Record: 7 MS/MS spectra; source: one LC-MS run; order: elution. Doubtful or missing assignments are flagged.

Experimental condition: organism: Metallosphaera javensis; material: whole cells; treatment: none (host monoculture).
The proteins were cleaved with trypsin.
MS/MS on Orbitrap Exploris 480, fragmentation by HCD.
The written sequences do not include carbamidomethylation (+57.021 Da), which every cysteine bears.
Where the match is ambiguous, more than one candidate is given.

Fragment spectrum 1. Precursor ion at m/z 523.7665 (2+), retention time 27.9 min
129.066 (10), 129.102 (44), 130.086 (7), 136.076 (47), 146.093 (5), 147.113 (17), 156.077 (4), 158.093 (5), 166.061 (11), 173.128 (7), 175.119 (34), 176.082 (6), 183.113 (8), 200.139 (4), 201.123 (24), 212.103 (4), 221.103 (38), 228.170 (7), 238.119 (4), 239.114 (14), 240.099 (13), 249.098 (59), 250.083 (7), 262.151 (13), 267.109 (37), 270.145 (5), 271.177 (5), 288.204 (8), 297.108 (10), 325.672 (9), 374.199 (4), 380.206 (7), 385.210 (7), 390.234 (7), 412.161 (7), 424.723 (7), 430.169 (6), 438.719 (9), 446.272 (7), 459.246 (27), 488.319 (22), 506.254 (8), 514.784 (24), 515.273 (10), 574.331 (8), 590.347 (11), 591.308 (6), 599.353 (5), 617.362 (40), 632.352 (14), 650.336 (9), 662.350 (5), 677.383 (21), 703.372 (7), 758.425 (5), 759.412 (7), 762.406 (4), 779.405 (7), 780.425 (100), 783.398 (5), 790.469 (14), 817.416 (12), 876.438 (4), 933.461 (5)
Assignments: none
Candidate sequences: not identified

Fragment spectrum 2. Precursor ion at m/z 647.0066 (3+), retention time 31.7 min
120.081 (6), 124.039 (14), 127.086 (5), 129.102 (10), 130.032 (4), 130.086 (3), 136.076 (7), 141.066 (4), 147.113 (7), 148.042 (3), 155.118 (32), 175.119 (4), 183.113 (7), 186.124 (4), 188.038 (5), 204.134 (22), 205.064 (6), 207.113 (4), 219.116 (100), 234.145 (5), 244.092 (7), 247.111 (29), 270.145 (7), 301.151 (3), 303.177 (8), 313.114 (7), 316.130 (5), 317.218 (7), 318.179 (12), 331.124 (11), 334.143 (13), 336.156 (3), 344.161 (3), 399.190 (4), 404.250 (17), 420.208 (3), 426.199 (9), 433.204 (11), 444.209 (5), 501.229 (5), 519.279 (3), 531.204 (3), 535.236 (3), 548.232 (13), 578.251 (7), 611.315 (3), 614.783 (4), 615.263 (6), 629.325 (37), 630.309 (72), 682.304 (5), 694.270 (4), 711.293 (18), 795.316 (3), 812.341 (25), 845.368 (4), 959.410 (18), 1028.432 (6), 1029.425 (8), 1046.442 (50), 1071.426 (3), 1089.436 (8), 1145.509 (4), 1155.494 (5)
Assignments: none
Candidate sequences: not identified
Part of the spectrum fits: M(ox)VSFTYDDNGK/2 at m/z 646.78, with 147.11: y1, 204.13: y2, 247.11: b2, 318.18: y3, 334.14: b3, 433.20: y4, 548.23: y5, 711.29: y6, 812.34: y7, 959.41: y8, 1046.44: y9, 1145.51: y10

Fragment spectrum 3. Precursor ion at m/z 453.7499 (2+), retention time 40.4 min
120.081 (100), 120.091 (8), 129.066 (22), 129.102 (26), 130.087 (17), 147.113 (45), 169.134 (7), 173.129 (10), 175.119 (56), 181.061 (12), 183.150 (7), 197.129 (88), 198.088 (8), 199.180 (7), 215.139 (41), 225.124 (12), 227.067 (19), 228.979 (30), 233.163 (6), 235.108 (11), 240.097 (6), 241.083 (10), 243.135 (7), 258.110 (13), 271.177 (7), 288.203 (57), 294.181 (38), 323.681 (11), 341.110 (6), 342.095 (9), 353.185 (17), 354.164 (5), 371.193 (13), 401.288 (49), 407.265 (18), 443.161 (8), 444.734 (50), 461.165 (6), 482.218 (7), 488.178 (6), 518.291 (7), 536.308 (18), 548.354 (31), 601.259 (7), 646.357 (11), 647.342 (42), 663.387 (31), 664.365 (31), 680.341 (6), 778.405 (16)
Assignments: 120.08: immonium F, 129.10: y1-H2O, 130.09: y1-NH3, 147.11: y1, 215.14: a2, 225.12: b2-H2O, 240.10: int QE-H2O, 243.14: b2, 258.11: int QE, 294.18: y2, 323.68: y5-H2O++, 353.19: b3-H2O, 354.16: b3-NH3, 371.19: b3, 407.27: y3, 536.31: y4, 646.36: y5-H2O, 647.34: y5-NH3, 664.37: y5
Candidate sequences:
1) EIQELFK [strong]
Mods: none | Molecular formula: C42H67N9O13 | Matched intensity: 44% | Cleavages seen: 5 of 6
Probable second peptide in the scan: QDDFLIR/2 at m/z 453.74, with 175.12: y1, 288.20: y2, 401.29: y3, 548.35: y4, 663.39: y5, 778.41: y6

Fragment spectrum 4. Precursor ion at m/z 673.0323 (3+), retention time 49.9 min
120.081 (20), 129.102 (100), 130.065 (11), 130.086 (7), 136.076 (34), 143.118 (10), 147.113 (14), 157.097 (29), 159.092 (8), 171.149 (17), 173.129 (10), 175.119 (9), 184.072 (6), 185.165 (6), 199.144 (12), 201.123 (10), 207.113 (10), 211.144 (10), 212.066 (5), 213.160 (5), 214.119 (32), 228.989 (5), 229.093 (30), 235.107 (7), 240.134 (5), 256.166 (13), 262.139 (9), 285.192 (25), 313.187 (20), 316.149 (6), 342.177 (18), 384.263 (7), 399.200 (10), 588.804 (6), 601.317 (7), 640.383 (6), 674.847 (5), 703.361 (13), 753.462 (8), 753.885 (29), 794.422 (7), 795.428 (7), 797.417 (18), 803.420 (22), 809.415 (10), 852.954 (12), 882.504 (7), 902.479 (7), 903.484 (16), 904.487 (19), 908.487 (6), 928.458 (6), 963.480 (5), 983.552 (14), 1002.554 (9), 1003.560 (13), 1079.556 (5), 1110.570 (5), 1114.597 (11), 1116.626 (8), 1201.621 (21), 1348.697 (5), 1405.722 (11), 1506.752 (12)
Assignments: none
Candidate sequences: not identified

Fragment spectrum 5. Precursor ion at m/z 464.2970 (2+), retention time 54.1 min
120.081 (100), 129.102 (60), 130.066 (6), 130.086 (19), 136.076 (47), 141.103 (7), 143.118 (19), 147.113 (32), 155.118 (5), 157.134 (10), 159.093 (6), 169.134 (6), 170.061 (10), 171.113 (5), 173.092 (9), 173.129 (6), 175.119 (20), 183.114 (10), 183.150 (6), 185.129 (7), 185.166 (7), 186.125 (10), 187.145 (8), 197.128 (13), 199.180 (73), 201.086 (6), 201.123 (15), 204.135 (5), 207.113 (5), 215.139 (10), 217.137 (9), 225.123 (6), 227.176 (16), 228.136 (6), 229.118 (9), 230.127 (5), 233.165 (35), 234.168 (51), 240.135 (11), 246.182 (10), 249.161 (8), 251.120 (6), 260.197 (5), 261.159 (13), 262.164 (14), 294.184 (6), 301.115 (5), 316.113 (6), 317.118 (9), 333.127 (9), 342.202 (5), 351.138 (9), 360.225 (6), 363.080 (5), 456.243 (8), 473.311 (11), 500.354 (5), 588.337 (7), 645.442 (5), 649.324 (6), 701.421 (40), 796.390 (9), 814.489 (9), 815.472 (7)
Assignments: 129.10: y1-H2O, 130.09: y1-NH3, 147.11: y1, 199.18: a2, 227.18: b2, 246.18: y2, 342.20: int ILD, 360.23: y3, 456.24: int LDLN, 473.31: y4, 588.34: y5, 701.42: y6
Candidate sequences:
1) LILDLNVK [very strong]
Mods: none | Molecular formula: C43H78N10O12 | Matched intensity: 31% | Cleavages seen: 6 of 7

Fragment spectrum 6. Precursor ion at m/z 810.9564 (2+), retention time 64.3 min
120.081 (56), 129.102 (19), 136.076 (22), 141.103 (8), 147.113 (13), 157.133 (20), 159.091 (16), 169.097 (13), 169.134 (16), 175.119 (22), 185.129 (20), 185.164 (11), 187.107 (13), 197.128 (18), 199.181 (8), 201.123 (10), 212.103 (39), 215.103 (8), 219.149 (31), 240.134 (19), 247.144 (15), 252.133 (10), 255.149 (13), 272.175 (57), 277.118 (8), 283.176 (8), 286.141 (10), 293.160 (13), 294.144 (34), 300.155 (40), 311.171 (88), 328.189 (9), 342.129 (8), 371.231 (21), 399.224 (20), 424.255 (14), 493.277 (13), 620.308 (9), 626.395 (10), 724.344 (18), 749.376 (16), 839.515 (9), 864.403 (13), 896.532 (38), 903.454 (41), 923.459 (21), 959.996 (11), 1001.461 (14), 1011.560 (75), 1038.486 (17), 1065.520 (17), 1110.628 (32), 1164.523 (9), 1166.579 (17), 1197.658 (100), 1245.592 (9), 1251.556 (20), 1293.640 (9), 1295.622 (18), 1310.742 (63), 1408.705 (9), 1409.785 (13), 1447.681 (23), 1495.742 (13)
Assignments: none
Candidate sequences: no reliable match

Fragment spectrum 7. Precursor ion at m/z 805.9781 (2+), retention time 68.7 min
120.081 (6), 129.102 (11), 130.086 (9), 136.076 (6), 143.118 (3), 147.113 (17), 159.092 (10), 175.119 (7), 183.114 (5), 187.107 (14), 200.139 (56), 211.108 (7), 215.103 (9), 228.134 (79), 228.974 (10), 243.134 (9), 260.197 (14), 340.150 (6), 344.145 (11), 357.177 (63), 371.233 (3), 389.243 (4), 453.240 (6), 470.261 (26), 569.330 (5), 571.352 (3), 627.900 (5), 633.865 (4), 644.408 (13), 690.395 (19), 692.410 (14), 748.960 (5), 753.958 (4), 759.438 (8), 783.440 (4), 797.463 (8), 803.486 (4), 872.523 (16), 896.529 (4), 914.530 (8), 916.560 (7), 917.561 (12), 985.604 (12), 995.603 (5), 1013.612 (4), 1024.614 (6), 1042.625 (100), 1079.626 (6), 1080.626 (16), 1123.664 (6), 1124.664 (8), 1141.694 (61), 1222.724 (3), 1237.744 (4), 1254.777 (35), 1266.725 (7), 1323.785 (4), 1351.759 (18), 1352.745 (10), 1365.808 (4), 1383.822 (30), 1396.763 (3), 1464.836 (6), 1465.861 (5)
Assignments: none
Candidate sequences: not identified